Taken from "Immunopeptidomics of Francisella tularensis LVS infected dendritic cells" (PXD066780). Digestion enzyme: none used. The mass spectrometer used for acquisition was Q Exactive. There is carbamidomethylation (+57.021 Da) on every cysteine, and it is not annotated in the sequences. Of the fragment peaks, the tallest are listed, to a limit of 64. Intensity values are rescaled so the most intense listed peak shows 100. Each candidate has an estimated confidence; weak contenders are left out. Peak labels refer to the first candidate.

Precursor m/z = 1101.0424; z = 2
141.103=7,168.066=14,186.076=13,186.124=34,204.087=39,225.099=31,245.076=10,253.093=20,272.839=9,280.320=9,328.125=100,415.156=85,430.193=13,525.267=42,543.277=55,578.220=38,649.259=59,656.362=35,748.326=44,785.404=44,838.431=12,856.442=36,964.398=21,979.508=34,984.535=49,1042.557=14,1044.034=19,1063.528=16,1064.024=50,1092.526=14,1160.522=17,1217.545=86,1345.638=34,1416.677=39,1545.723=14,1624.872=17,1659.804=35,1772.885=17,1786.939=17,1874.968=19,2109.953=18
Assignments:
* 328.125 = y3
* 415.156 = y4
* 578.220 = y5
* 649.259 = y6
* 748.326 = y7
* 964.398 = y9
* 1160.522 = y11
* 1217.545 = y12
* 1345.638 = y13
* 1416.677 = y14
* 1545.723 = y15
* 245.076 = b2
* 430.193 = b4
* 543.277 = b5
* 656.362 = b6
* 785.404 = b7
* 856.442 = b8
* 984.535 = b9
* 1063.528 = b20^2+
* 525.267 = b5-18
* 838.431 = b8-18
* 1092.526 = precursor-17^2+
* 186.124 = GK internal
* 225.099 = SH internal
* 253.093 = HD internal
Candidate sequences:
  DEGKLLEAKGPVTDVAYSHDG | 0.99
Formula: C95H149N25O35
Mass error: +2.5 ppm
Share of listed intensity explained: 74%
Backbone bonds with an ion: 15 of 20